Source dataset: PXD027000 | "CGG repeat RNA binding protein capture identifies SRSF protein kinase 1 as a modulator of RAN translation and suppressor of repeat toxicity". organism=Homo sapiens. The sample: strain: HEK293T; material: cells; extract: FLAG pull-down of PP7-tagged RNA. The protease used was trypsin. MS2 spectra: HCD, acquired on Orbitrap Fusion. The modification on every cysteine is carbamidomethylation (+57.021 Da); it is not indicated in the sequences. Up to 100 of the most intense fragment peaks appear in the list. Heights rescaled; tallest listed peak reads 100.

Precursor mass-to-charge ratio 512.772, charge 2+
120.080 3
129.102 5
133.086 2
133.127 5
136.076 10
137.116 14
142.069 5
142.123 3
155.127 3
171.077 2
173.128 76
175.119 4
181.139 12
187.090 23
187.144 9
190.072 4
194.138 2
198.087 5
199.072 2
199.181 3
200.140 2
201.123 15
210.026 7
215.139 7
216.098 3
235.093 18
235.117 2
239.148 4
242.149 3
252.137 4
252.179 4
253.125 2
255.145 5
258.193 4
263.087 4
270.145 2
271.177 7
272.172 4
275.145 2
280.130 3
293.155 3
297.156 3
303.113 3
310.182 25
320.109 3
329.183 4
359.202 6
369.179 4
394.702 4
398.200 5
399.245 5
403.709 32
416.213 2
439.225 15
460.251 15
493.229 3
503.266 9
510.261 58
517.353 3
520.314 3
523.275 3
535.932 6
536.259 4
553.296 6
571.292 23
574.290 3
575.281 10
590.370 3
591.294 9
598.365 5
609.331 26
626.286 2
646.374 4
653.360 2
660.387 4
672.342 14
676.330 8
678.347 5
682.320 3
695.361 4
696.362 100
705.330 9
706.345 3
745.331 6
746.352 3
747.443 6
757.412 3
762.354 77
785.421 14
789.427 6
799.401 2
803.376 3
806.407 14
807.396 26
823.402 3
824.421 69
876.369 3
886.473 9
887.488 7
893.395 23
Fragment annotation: 181.139: y1, 310.182: y2, 439.225: y3, 510.261: y4, 609.331: y5, 696.362: y6, 824.421: y7, 201.123: b2, 329.183: b3, 416.213: b4, 293.155: y2-NH3, 493.229: y4-NH3, 678.347: y6-H2O, 806.407: y7-H2O, 807.396: y7-NH3, 403.709: y7-H2O++, 460.251: y8-H2O++, 398.200: b4-H2O, 173.128: a2, 198.087: internal QS-H2O, 216.098: internal QS, 242.149: internal LQ
Putative peptide: SLQSVAEER(+6.02) - 99%
Theoretical neutral mass: 1023.5292 Da
Cleavages seen: 7 of 8
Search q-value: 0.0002
From protein: Large ribosomal subunit protein eL15 (RPL15, P61313)
Organism: Homo sapiens
Observed mass: 1023.529 Da
Residues the ladder does not order: S1-L2